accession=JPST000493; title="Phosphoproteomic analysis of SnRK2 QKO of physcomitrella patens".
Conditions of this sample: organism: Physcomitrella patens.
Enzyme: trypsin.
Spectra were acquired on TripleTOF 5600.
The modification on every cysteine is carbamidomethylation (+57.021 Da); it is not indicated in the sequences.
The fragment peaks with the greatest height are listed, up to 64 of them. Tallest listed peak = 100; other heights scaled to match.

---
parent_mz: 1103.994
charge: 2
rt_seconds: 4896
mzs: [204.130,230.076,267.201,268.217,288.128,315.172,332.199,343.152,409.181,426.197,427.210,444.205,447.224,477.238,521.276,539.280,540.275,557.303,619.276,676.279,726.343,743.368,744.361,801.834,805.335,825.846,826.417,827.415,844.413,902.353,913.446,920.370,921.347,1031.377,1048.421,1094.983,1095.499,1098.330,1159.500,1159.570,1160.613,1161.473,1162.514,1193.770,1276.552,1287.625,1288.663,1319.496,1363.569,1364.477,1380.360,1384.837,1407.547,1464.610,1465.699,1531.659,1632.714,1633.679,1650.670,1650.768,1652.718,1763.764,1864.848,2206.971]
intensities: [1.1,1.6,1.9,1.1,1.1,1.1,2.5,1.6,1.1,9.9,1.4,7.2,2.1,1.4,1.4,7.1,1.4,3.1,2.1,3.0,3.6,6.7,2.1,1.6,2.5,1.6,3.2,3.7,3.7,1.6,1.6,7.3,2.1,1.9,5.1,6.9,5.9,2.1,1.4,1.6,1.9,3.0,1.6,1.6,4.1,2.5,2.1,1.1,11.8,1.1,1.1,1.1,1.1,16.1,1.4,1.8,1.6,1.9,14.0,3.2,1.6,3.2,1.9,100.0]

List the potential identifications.
DNLTLWTSDLQDEGGDDQGK (99%)

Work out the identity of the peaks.
ion	m/z
y(2)	204.130
b(2)	230.076
a(3)	315.172
y(3)	332.199
b(4)-H2O	426.197
b(4)	444.205
y(4)	447.224
b(5)-H2O	539.280
b(5)-NH3	540.275
b(5)	557.303
y(6)	619.276
y(7)	676.279
b(6)-NH3	726.343
b(6)	743.368
y(8)	805.335
y(15)++	825.846
b(7)-H2O	826.417
b(7)	844.413
y(9)-H2O	902.353
b(8)-H2O	913.446
y(9)	920.370
y(10)-NH3	1031.377
y(10)	1048.421
precursor-H2O++	1094.983
b(10)	1159.570
y(12)	1276.552
b(11)	1287.625
y(13)	1363.569
y(14)	1464.610
y(15)-NH3	1633.679
y(15)	1650.670
y(16)	1763.764
y(17)	1864.848
precursor	2206.971

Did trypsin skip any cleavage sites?
No site was missed.

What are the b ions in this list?
b2, b4, b5, b6, b7, b10 and b11.

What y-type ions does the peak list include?
y2, y3, y4, y6, y7, y8, y9, y10, y12, y13, y14, y15, y16 and y17.

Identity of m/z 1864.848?
The ion observed at m/z 1864.848 is y(17). It represents the last 17 residues (TLWTSDLQDEGGDDQGK), charge 1+.